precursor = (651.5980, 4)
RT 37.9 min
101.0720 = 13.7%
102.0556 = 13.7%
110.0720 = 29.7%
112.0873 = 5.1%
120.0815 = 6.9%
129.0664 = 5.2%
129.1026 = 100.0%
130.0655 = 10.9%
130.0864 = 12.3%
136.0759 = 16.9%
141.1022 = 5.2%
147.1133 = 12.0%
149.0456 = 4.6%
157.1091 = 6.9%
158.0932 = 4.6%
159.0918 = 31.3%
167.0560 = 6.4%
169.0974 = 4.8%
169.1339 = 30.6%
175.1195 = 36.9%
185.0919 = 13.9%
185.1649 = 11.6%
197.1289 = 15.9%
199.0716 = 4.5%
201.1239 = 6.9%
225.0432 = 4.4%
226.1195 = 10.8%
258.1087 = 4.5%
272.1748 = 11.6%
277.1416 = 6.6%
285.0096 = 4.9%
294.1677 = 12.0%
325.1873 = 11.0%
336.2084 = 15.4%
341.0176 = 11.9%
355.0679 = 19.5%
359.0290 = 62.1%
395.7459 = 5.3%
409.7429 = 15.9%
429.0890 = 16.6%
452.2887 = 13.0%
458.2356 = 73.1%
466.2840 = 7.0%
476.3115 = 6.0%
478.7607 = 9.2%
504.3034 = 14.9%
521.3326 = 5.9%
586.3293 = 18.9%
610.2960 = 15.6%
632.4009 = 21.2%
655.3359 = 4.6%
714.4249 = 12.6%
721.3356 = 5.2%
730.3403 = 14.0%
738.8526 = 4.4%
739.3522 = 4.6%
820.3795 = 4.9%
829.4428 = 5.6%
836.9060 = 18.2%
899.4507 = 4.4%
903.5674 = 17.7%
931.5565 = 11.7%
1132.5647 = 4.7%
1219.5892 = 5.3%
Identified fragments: y1 +R 175.1195, y4 +PGE 458.2356, y5 +K 586.3293, y6 +K 714.4249, y7 +D 829.4428, y10 +STD 1132.5647, y11 +S 1219.5892, y11^2 610.2960, y13^2 +QE 738.8526, y15^2 +PV 836.9060, b2 +RH 294.1677, b4 +PL 504.3034, b5 +K 632.4009, b6^2 +W 409.7429, b7 +L 931.5565, b7^2 466.2840, y1-H2O 157.1091, y1-NH3 158.0932, y13-NH3^2 730.3403, b2-NH3 277.1416, a4 476.3115, a7 903.5674, internal-PVQ 325.1873, imm. Q 101.0720, imm. E 102.0556, imm. H 110.0720, imm. R-NH3 112.0873, imm. W 159.0918, y13^2 M+1 739.3522
Proposed peptide: RHPLKWLPVQESSTDDKKPGER 0.99
Mods: none
Calculated mass: 2602.3616 Da
Precursor mass error: +0.5 ppm
Explained intensity: 48%
Bonds covered: 13 of 21
From protein: Signal peptidase complex subunit 1 (SPCS1, Q9Y6A9)
Location: 139-160
Organism: Homo sapiens
Observed mass: 2602.363 Da
Residues the ladder does not order: R1-H2, P3-L4, P8-V9, Q10-E11, S13-D15, P19-E21

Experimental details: Source organism: Homo sapiens. Experimental condition: material: peripheral blood mononuclear cells; treatment: inflammatory stimulation; extract: cytoplasmic protein fraction; method: Q Exactive, shotgun LC-MS/MS. The digest was prepared with trypsin. Ions fragmented via HCD.